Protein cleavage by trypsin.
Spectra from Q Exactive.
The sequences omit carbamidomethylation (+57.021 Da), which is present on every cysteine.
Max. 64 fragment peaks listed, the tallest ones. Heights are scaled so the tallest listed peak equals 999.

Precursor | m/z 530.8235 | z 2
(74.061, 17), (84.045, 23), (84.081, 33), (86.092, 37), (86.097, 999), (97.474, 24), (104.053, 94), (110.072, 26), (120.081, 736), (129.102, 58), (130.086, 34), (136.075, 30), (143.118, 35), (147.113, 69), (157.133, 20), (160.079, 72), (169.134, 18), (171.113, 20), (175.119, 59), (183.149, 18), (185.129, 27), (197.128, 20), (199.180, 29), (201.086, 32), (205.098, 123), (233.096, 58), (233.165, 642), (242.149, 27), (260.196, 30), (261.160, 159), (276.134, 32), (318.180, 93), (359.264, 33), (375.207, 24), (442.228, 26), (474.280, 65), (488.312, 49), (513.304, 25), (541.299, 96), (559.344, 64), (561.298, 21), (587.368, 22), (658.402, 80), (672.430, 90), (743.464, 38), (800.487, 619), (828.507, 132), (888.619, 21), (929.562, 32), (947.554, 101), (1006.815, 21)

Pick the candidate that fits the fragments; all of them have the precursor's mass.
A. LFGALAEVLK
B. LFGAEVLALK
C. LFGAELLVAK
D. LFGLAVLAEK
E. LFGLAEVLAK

A, that is, LFGALAEVLK. Matched b and y ions per candidate: 12 for A, 9 for B, 8 for C, 8 for D and 8 for E.

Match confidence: 99%
Marked peaks:
86.097 → imm L/I
120.081 → imm F
233.165 → a2
800.487 → y8
261.160 → b2
205.098 → internal-FG
947.554 → y9
318.180 → b3
672.430 → y6
147.113 → y1
474.280 → y9++
559.344 → y5
129.102 → y1-H2O
488.312 → y4
743.464 → y7
130.086 → y1-NH3
359.264 → y3
84.081 → imm K-NH3
201.086 → internal-AE
276.134 → internal-FGA
260.196 → y2
185.129 → internal-AL
242.149 → internal-GAL
84.045 → imm E-H2O
157.133 → internal-AL-CO